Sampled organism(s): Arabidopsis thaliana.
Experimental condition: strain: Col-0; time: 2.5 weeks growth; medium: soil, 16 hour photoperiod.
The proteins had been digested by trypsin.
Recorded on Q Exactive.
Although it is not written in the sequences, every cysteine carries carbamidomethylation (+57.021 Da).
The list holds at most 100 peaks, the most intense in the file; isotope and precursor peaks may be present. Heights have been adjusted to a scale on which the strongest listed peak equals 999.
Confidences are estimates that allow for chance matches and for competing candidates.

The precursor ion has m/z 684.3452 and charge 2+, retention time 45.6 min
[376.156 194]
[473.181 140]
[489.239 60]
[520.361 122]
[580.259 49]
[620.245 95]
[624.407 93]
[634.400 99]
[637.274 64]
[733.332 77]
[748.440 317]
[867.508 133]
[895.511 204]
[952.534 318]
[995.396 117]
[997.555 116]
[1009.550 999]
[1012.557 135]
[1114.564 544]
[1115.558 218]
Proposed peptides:
#1 [+27.9949]-GLCGGFNNFIIK 90%
Modified residues: formylation on the N-terminus
Elemental formula: C62H94N16O17S
Monoisotopic mass: 1366.6704 Da
Share of listed intensity explained: 59%
Bond coverage: 7 of 11
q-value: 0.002
Neutral mass: 1366.676 Da
Residues whose order the peaks leave open: G1-C3, I10-K12
Annotation:
b5	473.181
y4	520.361
b6	620.245
y5	634.400
y6	748.440
y7	895.511
y8	952.534
b9	995.396
y9	1009.550